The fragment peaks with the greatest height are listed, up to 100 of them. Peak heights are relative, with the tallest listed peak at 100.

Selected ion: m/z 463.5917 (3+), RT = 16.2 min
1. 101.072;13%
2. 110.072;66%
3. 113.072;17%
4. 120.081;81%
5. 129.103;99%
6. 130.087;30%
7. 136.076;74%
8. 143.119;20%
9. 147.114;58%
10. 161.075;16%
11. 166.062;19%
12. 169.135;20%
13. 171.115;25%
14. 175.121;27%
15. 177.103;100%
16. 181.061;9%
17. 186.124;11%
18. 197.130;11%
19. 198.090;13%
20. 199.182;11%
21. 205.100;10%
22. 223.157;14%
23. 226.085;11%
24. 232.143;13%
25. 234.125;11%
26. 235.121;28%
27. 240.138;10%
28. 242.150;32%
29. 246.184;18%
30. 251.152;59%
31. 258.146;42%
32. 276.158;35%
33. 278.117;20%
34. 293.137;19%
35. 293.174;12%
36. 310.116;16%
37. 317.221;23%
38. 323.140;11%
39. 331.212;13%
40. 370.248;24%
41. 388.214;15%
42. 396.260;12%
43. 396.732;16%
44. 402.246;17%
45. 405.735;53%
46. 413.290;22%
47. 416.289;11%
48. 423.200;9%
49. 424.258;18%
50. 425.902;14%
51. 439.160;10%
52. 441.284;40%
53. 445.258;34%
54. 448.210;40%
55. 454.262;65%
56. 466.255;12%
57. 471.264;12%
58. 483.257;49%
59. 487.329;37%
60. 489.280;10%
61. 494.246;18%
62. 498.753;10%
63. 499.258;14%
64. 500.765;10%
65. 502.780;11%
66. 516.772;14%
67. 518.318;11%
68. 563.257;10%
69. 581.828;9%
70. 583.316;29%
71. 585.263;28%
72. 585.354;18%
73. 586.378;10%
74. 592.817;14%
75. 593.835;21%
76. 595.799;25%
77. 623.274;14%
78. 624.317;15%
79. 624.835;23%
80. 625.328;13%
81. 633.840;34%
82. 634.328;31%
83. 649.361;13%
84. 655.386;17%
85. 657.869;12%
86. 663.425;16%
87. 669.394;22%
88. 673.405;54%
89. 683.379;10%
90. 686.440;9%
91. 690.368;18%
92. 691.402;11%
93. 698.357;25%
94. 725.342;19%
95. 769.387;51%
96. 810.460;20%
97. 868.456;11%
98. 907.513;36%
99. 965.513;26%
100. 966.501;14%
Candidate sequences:
1. LLT[Dehydrated]NPVALHGDEK (85%)
Molecular formula: C62H101N17O19
Calculated mass: 1387.7460 Da
Error: +5.3 ppm
Matched intensity: 30%
Bonds covered: 8 of 12
From protein: Ferredoxin-NADP+ reductase (DEACI_2509, A0A8S0VXP4)
Precursor neutral mass: 1387.753 Da
Assigned peaks: 110.072 -> Imm-H | 129.103 -> y1-18 | 130.087 -> y1-17 | 147.114 -> y1 | 199.182 -> a2 | 258.146 -> y2-18 | 276.158 -> y2 | 293.137 -> y5^2+ | 310.116 -> HGD internal | 396.260 -> a4 | 423.200 -> LHGD internal | 424.258 -> b4 | 439.160 -> HGDE internal | 448.210 -> y4 | 483.257 -> y9^2+ | 585.263 -> y5 | 673.405 -> b7-18 | 698.357 -> y6 | 769.387 -> y7 | 868.456 -> y8 | 965.513 -> y9

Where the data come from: The sample comes from Acididesulfobacillus acetoxydans. Sample details: strain: DSM 29876; material: cells; medium: anoxic basal medium with glycerol and yeast extract; time: mid-exponential phase; treatment: nitrate as electron acceptor (20 mM nitrate). Digestion enzyme: trypsin. Mass spectrometer Orbitrap Exploris 480, fragmentation HCD.